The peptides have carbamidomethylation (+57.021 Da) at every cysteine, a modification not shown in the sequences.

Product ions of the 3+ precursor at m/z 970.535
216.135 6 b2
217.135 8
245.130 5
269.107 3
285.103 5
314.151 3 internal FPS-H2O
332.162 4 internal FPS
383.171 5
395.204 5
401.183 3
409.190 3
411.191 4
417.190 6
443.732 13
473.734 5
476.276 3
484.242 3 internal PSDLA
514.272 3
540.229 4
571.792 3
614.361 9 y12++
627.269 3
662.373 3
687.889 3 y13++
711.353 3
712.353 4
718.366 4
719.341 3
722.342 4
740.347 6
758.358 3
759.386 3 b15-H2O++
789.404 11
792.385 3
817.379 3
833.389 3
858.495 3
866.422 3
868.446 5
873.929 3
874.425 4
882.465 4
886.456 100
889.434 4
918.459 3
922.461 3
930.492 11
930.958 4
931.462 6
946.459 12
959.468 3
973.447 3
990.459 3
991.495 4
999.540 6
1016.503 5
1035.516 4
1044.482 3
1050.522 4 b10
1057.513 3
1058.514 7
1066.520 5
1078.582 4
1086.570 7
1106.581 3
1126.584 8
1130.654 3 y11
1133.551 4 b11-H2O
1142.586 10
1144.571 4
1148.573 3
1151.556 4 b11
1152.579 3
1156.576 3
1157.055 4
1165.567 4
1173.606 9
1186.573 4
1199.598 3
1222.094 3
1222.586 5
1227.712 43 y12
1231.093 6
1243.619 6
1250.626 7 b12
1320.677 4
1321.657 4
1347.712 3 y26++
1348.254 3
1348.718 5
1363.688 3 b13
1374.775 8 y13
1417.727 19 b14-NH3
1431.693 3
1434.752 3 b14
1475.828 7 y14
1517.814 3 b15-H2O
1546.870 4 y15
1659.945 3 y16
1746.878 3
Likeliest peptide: SKPSDLASTYTVLATFPSISAAQNALKK
Assignment confidence: 0.90
Could also be: none
Chemical formula: C130H213N33O42 | Calculated monoisotopic mass: 2908.5546 Da | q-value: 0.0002 | Protein match: R3H domain-containing protein 1 (R3HDM1, Q15032) | Protein positions: 1044-1071 | Taxon: Homo sapiens | Residues whose order the peaks leave open: S1-K2, P3-Y10, S18-K28

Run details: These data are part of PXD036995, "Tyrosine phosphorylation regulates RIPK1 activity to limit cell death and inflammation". organism=Homo sapiens. The sample: strain: HEK293T; material: cells; genotype: overexpression of Flag-tagged human RIPK1; treatment: anti-Flag pull-down of Flag-RIPK1; extract: anti-Flag immunoprecipitate, in-gel tryptic digest. The protein sample was treated with trypsin for digestion. Instrument: Orbitrap Fusion, HCD.